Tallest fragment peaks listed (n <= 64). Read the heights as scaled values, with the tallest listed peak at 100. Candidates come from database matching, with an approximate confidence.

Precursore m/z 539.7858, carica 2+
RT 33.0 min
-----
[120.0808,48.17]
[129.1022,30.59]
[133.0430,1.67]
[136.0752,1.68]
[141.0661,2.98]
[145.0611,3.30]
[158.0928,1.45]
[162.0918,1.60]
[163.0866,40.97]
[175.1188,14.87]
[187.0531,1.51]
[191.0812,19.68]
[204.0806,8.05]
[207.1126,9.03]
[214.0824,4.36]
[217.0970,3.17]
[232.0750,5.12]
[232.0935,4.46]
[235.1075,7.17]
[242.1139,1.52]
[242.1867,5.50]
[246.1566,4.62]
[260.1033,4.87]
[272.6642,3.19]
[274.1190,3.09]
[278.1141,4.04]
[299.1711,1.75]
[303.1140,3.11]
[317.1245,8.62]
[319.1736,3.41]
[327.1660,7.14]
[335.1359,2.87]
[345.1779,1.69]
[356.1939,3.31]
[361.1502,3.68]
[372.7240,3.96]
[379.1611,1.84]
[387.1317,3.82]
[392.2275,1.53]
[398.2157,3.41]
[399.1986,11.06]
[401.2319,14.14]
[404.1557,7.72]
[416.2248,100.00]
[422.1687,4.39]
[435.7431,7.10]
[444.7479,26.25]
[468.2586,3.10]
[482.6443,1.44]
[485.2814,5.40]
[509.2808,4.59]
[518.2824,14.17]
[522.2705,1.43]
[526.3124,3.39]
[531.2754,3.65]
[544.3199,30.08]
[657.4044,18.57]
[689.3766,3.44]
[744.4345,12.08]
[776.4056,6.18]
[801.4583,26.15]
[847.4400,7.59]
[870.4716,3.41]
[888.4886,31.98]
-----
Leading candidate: [Carbamyl]-FSGSLKPGSR (high)
Formula: C46H75N15O15
Calculated monoisotopic mass: 1077.5567 Da
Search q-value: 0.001
Precursor neutral mass: 1077.557 Da
Marked peaks:
m/z 416.2248: y4
m/z 120.0808: immonium F
m/z 163.0866: a1
m/z 888.4886: y9
m/z 544.3199: y5
m/z 444.7479: y9++
m/z 801.4583: y8
m/z 191.0812: b1
m/z 657.4044: y6
m/z 175.1188: y1
m/z 401.2319: y8++
m/z 744.4345: y7
m/z 399.1986: y4-NH3
m/z 317.1245: b3-H2O
m/z 404.1557: b4-H2O
m/z 435.7431: y9-H2O++
m/z 242.1867: LK internal
m/z 260.1033: b2-H2O
m/z 232.0935: SGS internal
m/z 422.1687: b4
m/z 214.0824: SGS-H2O internal
m/z 278.1141: b2
m/z 372.7240: y7++
m/z 531.2754: parent-NH3++
m/z 319.1736: y3
m/z 398.2157: y4-H2O
m/z 870.4716: y9-H2O
m/z 526.3124: y5-H2O
m/z 145.0611: SG internal
m/z 272.6642: y5++
m/z 335.1359: b3
m/z 345.1779: SGSL internal
m/z 392.2275: y8-H2O++
m/z 242.1139: PGS internal
m/z 158.0928: y1-NH3

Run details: Material from Arabidopsis thaliana was analysed. The peptides result from digestion with trypsin. Instrument and fragmentation method: Q Exactive HF, HCD.